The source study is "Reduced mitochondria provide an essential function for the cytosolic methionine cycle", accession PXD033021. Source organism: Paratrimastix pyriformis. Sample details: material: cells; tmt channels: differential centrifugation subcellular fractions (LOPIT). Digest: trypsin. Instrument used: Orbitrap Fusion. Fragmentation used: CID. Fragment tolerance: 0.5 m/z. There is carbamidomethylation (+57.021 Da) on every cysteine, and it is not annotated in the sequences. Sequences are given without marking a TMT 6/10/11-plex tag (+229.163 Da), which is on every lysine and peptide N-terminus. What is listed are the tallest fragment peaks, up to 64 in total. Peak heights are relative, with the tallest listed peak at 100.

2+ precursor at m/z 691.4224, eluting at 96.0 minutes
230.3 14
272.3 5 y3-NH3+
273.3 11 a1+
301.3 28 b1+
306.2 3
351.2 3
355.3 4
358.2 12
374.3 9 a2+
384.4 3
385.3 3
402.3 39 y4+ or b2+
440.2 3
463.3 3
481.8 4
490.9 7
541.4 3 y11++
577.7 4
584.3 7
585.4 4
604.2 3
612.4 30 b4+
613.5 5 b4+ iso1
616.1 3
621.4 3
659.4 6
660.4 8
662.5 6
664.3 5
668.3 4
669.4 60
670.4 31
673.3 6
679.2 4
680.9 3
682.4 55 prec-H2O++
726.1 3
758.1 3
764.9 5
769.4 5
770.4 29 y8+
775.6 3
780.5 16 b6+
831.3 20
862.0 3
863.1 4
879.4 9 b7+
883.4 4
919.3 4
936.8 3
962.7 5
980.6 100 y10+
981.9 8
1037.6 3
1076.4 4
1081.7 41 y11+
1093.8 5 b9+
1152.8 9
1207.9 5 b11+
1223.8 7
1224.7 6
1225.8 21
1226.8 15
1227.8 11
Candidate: ATPLPAVTIGGR
Confidence: near certain, 99%
Formula: C59[13C]4H109N16[15N]O17
Monoisotopic mass: 1380.8292 Da
Mass error: +0.8 ppm
Backbone bonds with an ion: 7 of 11
Protein: Protein kinase domain-containing protein (PAPYR_9454, A0ABQ8U8A8)
Position in protein: 1393-1404